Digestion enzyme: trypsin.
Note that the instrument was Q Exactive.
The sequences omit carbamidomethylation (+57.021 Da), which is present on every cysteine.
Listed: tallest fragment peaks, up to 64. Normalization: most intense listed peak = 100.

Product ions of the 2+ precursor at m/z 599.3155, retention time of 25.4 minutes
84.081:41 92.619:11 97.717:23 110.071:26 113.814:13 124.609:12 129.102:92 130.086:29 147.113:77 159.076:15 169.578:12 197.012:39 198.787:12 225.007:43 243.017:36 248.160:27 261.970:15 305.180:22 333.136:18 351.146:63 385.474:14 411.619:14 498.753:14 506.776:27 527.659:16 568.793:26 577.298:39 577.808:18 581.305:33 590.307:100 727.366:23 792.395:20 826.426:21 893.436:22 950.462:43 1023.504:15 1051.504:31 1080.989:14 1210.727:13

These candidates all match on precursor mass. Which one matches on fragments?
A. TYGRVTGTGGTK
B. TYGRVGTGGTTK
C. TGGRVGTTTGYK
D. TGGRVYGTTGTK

Answer: D (TGGRVYGTTGTK). How many b and y ions does each candidate match? 7 for A, 6 for B, 5 for C and 10 for D.

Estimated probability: 0.99
Peak identities:
590.307 prec-H2O 2+
129.102 y1-H2O
147.113 y1
950.462 b10
84.081 imm(K-NH3)
1051.504 b11
130.086 y1-NH3
248.160 y2
727.366 y7
893.436 b9
305.180 y3
826.426 y8
792.395 b8
159.076 b2